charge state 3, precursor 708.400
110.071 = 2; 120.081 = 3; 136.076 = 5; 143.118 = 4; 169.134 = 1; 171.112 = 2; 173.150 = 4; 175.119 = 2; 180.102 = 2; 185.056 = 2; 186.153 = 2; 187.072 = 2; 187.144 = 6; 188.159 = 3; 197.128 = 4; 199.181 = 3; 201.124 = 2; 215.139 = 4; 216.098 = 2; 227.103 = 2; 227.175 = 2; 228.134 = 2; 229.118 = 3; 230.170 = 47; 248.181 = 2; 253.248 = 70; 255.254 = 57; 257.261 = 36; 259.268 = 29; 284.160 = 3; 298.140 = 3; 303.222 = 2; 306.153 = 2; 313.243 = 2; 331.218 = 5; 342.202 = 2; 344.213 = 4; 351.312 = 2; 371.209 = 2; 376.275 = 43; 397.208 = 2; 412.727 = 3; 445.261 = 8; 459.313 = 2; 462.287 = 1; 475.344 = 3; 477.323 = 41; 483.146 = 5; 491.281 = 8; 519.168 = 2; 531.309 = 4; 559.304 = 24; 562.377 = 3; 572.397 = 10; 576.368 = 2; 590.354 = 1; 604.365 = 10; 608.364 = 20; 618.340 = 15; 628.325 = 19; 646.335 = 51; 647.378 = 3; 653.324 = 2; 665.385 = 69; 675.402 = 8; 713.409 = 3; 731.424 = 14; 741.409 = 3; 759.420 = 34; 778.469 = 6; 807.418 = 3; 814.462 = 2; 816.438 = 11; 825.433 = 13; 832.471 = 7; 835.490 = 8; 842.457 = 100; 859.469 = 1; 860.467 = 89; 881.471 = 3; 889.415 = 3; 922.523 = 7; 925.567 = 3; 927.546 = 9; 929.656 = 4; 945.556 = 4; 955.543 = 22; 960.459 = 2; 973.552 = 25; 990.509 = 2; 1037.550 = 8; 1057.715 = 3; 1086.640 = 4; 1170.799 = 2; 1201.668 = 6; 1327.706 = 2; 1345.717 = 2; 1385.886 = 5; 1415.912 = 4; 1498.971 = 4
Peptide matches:
#1 (tmt)-TNNSLTIIDSGIGMTK(tmt) (prob. 99%)
Formula: C85[13C]8H161N21[15N]2O30S; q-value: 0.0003; Protein match: Histidine kinase/HSP90-like ATPase domain-containing protein (KIW84_054678, A0A9D5AIS4); Residues: 72-87; Taxon: Pisum sativum; Neutral mass: 2122.178 Da; Order not shown by the fragments: none
What each peak is:
mz,ion
143.118,GI-CO internal
171.112,GI internal
187.144,LT-CO internal
197.128,LT-H2O internal
199.181,II-CO internal
201.124,SL internal
215.139,LT internal
227.175,II internal
228.134,GIG internal
229.118,ID internal
230.170,tag ion
303.222,a1
331.218,b1
342.202,IID internal
376.275,y1
445.261,b2
459.313,y2-H2O
477.323,y2
531.309,a3
559.304,b3
590.354,y3-H2O
608.364,y3
618.340,a4
628.325,b4-H2O
646.335,b4
647.378,y4-H2O
665.385,y4
731.424,a5
741.409,b5-H2O
759.420,b5
778.469,y5
832.471,a6
835.490,y6
842.457,b6-H2O
860.467,b6
922.523,y7
945.556,a7
955.543,b7-H2O
973.552,b7
1037.550,y8
1086.640,b8
1201.668,b9
1327.706,b11-H2O
1345.717,b11

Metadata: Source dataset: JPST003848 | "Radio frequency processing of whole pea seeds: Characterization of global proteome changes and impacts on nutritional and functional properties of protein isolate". The sample comes from Lathyrus oleraceus subsp. oleraceus. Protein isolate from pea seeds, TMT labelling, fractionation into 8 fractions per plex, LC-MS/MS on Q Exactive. Recorded for this sample: material: seed protein isolate. Proteins were digested with trypsin. The peptides were measured on Q Exactive.